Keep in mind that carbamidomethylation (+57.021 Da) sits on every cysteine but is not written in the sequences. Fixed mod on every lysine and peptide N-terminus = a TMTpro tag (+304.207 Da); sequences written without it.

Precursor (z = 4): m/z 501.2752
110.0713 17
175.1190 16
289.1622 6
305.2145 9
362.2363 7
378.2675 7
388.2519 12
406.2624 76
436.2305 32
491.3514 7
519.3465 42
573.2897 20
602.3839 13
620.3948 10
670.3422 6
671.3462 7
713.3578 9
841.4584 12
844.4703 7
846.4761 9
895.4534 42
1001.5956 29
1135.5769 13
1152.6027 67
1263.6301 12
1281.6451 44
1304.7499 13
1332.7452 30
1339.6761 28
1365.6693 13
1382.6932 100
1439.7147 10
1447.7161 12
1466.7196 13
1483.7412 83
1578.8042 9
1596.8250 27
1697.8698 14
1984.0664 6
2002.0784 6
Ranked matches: {"TLTTETRPQPHFNR": "near certain"}
Modified residues: only the fixed ones | Elemental formula: C81[13C]7H141N25[15N]2O26 | Monoisotopic mass: 2001.0717 Da | Mass error: +0.0 ppm | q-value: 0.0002 | Protein: Ankyrin-3 (Ank3, O70511) | Organism: Rattus norvegicus
Ion assignments: y11 1382.69, y12 1483.74, b1 406.26, y9 1152.60, y10 1281.65, b2 519.35, y7 895.45, y3 436.23, b9 1332.75, y13 1596.83, y4 573.29, immonium H 110.07, y1 175.12, y11-NH3 1365.67, y9-NH3 1135.58, y12-NH3 1466.72, a9 1304.75, b3-H2O 602.38, y10-H2O 1263.63, b3 620.39, y13-H2O 1578.80, cleaved tag 305.21, a2 491.35, a1 378.27, y5 670.34, precursor 2002.08, y2 289.16

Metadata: Sample species: Rattus norvegicus. Sample conditions: material: hippocampus; time: young adult (8 weeks old at start); tmt mix: ethanol gavage and water gavage rats; fraction: 2. Proteolytic enzyme: trypsin. MS instrument: Q Exactive HF.